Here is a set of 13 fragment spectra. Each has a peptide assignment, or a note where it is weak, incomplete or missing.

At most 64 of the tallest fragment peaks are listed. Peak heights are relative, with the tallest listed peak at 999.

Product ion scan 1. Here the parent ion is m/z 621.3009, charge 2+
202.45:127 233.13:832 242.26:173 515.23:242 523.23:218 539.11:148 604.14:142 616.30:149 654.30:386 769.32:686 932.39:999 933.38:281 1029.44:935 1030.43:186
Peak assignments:
  654.30 y4
  769.32 y5
  932.39 y6
  1029.44 y7
  515.23 y7(2+)
  523.23 y3-NH3
Peptide call: LVPYDNW(+31.99)FR 0.85; else something else 0.15
Formula: C59H80N14O16
Precursor neutral mass: 1240.587 Da
Order not shown by the fragments: L1-V2, N6-R9

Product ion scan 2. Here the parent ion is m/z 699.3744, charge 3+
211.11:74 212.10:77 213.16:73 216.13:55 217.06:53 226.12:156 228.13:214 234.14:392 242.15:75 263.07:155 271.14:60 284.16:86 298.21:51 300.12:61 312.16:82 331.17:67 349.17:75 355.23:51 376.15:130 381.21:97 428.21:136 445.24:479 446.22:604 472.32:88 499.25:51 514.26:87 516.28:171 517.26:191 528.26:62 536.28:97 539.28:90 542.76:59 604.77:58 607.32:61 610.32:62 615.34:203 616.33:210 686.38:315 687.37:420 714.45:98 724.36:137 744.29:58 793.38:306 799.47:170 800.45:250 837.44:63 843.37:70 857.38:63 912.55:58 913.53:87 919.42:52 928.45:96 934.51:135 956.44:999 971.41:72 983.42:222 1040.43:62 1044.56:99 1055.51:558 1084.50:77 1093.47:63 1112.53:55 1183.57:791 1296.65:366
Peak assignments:
  234.14 y2
  349.17 y3
  446.22 y4
  517.26 y5
  616.33 y6
  687.37 y7
  800.45 y8
  913.53 y9
  213.16 b2
  536.28 b5
  607.32 b6
  793.38 b8
  956.44 b9
  1055.51 b10
  528.26 b10(2+)
  1183.57 b11
  1296.65 b12
  216.13 y2-H2O
  428.21 y4-H2O
  499.25 y5-H2O
  381.21 b4-H2O
  928.45 a9
  228.13 internal VQ
  242.15 internal QL
  298.21 internal LIA
  300.12 internal PN(+0.98)S
  355.23 internal QLI
Peptide call: VLADHAGEYVQLIAVAPN(+0.98)SK 0.85; else VLADHAGEYVQLIAVAPNSK as its M+1 isotope 0.15
Formula: C94H150N24O30
Precursor neutral mass: 2095.101 Da
Order not shown by the fragments: V1-L2, A3-H5, G7-E8, S19-K20

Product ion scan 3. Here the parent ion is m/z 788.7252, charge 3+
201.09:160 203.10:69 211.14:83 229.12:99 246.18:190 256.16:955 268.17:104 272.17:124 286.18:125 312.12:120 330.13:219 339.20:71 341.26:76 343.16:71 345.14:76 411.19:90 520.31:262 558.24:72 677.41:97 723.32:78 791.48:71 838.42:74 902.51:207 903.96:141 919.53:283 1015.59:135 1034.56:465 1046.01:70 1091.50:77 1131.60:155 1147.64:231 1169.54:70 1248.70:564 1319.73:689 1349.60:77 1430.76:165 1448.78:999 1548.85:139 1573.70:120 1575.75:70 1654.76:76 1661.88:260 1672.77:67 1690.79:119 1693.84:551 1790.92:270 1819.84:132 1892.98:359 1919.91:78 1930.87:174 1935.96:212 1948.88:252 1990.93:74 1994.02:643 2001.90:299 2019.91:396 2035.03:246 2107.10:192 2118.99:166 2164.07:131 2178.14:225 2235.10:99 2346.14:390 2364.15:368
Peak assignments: no assignments
Peptide call: unassigned
Precursor neutral mass: 2363.154 Da

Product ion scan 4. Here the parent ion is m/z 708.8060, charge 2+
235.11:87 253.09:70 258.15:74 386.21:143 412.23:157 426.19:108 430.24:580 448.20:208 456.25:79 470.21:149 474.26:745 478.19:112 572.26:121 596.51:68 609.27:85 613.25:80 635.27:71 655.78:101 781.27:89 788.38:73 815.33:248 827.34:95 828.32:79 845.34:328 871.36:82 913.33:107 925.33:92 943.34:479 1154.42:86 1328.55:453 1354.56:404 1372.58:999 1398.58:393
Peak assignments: no assignments
Peptide call: unknown
Precursor neutral mass: 1415.597 Da

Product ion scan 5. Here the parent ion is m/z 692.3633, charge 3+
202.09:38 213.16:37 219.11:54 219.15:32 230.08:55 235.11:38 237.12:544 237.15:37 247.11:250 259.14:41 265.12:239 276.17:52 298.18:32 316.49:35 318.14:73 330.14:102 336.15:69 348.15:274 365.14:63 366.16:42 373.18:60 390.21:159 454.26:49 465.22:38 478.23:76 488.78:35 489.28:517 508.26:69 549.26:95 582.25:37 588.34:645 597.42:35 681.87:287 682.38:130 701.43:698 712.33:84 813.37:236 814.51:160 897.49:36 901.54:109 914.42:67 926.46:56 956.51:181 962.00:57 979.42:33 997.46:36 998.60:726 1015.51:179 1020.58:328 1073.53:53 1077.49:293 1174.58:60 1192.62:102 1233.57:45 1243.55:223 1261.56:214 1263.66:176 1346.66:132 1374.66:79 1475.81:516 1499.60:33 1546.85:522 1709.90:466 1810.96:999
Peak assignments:
  276.17 y2
  390.21 y3
  489.28 y4
  588.34 y5
  701.43 y6
  814.51 y7
  901.54 y8
  998.60 y9
  1192.62 y11
  1263.66 y12
  681.87 y13(2+)
  1475.81 y14
  1546.85 y15
  1709.90 y16
  1810.96 y17
  956.51 y18(2+)
  265.12 b2
  366.16 b3
  1077.49 b10
  1261.56 b12
  1374.66 b13
  259.14 y2-NH3
  373.18 y3-NH3
  247.11 b2-H2O
  348.15 b3-H2O
  582.25 b5-H2O
  1243.55 b12-H2O
  237.12 a2
  1233.57 a12
  1346.66 a13
  213.16 internal IV
  235.11 internal YA
  318.14 internal TYA-H2O
  336.15 internal TYA
  365.14 internal VAGD(+21.98)
Peptide call: YTTYAIVAGDPSILVVNTR, carrying a sodium ion in place of a proton (+21.982 Da) at an undetermined site 0.90
Precursor neutral mass: 2074.068 Da

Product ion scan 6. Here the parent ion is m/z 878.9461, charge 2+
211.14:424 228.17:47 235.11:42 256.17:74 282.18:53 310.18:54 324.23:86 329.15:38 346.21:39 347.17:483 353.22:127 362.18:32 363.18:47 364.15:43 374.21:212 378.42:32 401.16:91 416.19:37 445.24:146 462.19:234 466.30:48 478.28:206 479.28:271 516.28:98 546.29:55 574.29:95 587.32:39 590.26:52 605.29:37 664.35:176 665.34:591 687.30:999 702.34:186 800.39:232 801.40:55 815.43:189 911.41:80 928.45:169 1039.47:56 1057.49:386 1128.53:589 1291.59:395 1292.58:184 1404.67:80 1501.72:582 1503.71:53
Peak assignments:
  347.17 y3
  462.19 y4
  590.26 y5
  687.30 y6
  800.39 y7
  928.45 y8
  1057.49 y9
  1128.53 y10
  1291.59 y11
  1404.67 y12
  1501.72 y13
  256.17 b3
  353.22 b4
  466.30 b5
  1039.47 y9-H2O
  228.17 a3
  211.14 internal LP
  235.11 internal YA
  282.18 internal ALP
  324.23 internal LPL
  329.15 internal AEQ
  364.15 internal YAE
  374.21 internal PLY
  445.24 internal PLYA
  574.29 internal PLYAE
  702.34 internal PLYAEQ
Peptide call: AALPLYAEQLPQN(+0.98)GDR 0.99
Formula: C77H121N21O26
Precursor neutral mass: 1755.878 Da
Order not shown by the fragments: A1-L3, G14-R16

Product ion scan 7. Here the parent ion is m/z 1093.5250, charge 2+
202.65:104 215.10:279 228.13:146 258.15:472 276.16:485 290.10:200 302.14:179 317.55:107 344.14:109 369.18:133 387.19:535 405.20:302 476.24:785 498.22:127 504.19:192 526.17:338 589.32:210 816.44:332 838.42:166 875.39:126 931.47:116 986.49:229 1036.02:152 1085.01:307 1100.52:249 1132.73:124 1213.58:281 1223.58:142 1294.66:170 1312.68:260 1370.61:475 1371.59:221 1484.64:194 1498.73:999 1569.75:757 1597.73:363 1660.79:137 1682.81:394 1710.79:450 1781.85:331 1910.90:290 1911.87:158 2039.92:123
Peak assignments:
  276.16 y2
  405.20 y3
  476.24 y4
  589.32 y5
  816.44 y7
  1100.52 y9
  1312.68 y11
  1498.73 y13
  1569.75 y14
  986.49 y18(2+)
  1036.02 y19(2+)
  215.10 b2
  302.14 b3
  504.19 b5
  1370.61 b13
  1484.64 b14
  1597.73 b15
  1710.79 b16
  1781.85 b17
  1910.90 b18
  2039.92 b19
  258.15 y2-H2O
  387.19 y3-H2O
  1294.66 y11-H2O
  1682.81 a16
  1085.01 precursor-NH3(2+)
  228.13 internal NL
  290.10 internal SSD
Peptide call: DVSSDLAGEVLFDNLIAEEK and a sodium ion in place of a proton (+21.982 Da), position not fixed by the fragments 0.90
Precursor neutral mass: 2185.035 Da

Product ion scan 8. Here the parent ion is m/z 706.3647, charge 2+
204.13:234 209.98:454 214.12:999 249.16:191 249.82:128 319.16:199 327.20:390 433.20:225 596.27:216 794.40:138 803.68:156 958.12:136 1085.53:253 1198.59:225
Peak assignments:
  204.13 y2
  319.16 y3
  433.20 y4
  596.27 y5
  794.40 y7
  1085.53 y9
  214.12 b2
  327.20 b3
Peptide call: NVLYQVVYNN(+0.98)GK 0.95
Formula: C64H98N16O20
Precursor neutral mass: 1410.715 Da
Order not shown by the fragments: N1-V2, Y4-Q5, G11-K12

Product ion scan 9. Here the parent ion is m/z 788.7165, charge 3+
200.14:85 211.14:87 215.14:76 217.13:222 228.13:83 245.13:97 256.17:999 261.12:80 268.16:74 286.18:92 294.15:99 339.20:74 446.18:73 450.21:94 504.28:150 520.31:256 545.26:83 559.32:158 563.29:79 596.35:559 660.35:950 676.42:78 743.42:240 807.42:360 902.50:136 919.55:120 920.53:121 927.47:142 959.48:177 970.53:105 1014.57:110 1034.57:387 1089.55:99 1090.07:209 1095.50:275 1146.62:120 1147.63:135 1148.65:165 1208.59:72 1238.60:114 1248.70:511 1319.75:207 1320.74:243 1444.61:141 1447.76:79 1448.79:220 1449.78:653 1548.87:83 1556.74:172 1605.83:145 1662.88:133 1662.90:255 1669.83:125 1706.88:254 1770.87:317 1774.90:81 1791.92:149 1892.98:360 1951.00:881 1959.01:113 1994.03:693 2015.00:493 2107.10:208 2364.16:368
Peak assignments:
  450.21 y4
  563.29 y5
  660.35 y6
  807.42 y7
  1034.57 y9
  1147.63 y10
  1556.74 y14
  1669.83 y15
  1770.87 y16
  959.48 y17(2+)
  2015.00 y18
  1089.55 y19(2+)
  1444.61 b13
  596.35 y6-CH4SO
  743.42 y7-CH4SO
  1605.83 y15-CH4SO
  1706.88 y16-CH4SO
  927.47 y17-CH4SO(2+)
  1951.00 y18-CH4SO
  268.16 internal PLG
  339.20 internal PLGA
Peptide call: GEYPFTITNDGINIFPLGAM(+15.99)R with a sodium ion in place of a proton (+21.982 Da) (unlocalised) 0.90
Precursor neutral mass: 2363.128 Da

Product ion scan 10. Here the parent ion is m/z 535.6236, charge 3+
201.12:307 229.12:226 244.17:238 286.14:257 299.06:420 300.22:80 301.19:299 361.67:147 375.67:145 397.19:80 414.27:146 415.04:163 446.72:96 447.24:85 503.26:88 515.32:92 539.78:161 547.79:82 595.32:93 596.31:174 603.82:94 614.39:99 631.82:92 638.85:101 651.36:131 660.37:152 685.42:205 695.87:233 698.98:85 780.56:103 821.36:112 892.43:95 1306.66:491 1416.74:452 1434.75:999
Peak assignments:
  244.17 y2
  301.19 y3
  414.27 y4
  515.32 y5
  614.39 y6
  685.42 y7
  603.82 y12(2+)
  660.37 y13(2+)
  1434.75 y14
  286.14 b3
  821.36 b8
  595.32 y12-NH3(2+)
  651.36 y13-H2O(2+)
  1416.74 y14-H2O
  201.12 internal VT
  229.12 internal ID
Peptide call: GIDILAEAVAVTLGPK, carrying a calcium ion in place of two protons (+37.947 Da) at an undetermined site 0.90
Precursor neutral mass: 1603.849 Da

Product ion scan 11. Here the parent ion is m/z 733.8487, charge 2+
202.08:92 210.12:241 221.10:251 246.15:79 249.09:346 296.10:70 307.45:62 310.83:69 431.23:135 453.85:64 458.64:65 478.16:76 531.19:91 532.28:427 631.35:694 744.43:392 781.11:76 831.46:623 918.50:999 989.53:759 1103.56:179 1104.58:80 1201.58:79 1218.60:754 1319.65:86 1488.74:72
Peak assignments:
  246.15 y2
  431.23 y4
  532.28 y5
  631.35 y6
  744.43 y7
  831.46 y8
  918.50 y9
  989.53 y10
  1103.56 y11
  1218.60 y12
  1319.65 y13
  249.09 b2
  478.16 b4
  1201.58 y12-NH3
  531.19 b5-H2O
  221.10 a2
Peptide call: M(+15.99)TN(+0.98)NASSIVTNAAR 0.85; else M(+15.99)TNN(+0.98)ASSIVTNAAR 0.10
Formula: C57H99N19O24S
Precursor neutral mass: 1465.683 Da
Order not shown by the fragments: N11-A12, A13-R14

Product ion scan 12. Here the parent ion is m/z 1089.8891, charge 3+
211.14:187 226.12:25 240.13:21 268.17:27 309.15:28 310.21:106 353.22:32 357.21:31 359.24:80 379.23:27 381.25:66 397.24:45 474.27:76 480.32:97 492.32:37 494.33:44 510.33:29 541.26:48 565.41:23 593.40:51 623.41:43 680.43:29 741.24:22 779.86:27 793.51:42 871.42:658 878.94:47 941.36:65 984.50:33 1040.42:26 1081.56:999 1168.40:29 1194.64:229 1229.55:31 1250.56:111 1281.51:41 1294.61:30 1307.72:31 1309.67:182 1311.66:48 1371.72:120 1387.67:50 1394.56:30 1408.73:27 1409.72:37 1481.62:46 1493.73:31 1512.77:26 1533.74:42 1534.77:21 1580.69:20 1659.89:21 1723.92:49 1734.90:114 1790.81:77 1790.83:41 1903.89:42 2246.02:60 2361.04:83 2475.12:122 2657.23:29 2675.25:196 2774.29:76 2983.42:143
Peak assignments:
  359.24 y3
  474.27 y4
  871.42 y8
  984.50 y9
  1081.56 y10
  1194.64 y11
  1309.67 y12
  1408.73 y13
  1734.90 y16
  2475.12 y22
  1294.61 y23(2+)
  2675.25 y24
  2774.29 y25
  1387.67 y25(2+)
  381.25 b4
  494.33 b5
  593.40 b6
  680.43 b7
  793.51 b8
  1533.74 b14
  1229.55 y22-NH3(2+)
  2657.23 y24-H2O
  565.41 a6
  211.14 internal IP
  226.12 internal PQ
  268.17 internal GIP
  310.21 internal PIV
  379.23 internal PIPA
  397.24 internal PIVS
  510.33 internal PIVSL
  541.26 internal PQTVD
  623.41 internal PIVSLL
  1409.72 y13 isotope
Peptide call: LGIPIVSLLDTNC(+57.02)DPQTVDLPIPANDDAIR with a sodium ion in place of a proton (+21.982 Da) (unlocalised) 0.40; else something else 0.60
Precursor neutral mass: 3266.645 Da

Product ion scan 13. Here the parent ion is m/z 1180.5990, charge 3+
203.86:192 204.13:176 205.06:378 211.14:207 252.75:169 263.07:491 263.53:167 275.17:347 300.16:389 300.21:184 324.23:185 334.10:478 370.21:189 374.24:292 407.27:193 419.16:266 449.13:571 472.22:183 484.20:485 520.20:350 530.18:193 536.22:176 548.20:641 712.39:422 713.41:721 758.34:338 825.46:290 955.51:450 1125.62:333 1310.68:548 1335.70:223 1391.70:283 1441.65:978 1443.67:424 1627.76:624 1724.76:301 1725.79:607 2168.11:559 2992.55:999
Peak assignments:
  204.13 y2
  275.17 y3
  374.24 y4
  713.41 y7
  955.51 y9
  1125.62 y11
  1310.68 y13
  1627.76 y16
  2168.11 y21
  1391.70 y27(2+)
  2992.55 y29
  419.16 b4
  548.20 b5
  758.34 b7
  484.20 b5-CH4SO
  530.18 b5-H2O
  520.20 a5
  205.06 internal M(+15.99)G
  211.14 internal PI
  263.07 internal DM(+15.99)
  324.23 internal PIL
  334.10 internal M(+15.99)GE
  449.13 internal DM(+15.99)GE
Peptide call: VDM(+15.99)GEPILTATDIPTTLKDSN(+0.98)GQAVNQPLEVAGK 0.85; else something else 0.15
Formula: C151H251N39O56S
Precursor neutral mass: 3538.775 Da
Order not shown by the fragments: V1-G4, P6-I7, L8-I13, P14-K18, D19-N21, G22-Q23, A24-V25, N26-Q27, P28-E30, G33-K34

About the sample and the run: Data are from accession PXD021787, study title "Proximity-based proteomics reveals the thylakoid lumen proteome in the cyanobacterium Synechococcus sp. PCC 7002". Organisms in this study: Synechococcus sp. and Picosynechococcus sp. PCC 7002. APEX2 proximity labelling was used to map the thylakoid lumen proteome of the cyanobacterium Synechococcus sp. PCC 7002. Biotinylated proteins from cells expressing lumen-targeted PsbU-APEX2 were compared with those from cells expressing cytoplasmic GFP-APEX2 (two independent samples each) by label-free proteomics. The enzyme used for digestion was trypsin. The measurements were made on Q Exactive HF-X. Fragment peaks have been charge-reduced to 1+ wherever their charge could be determined.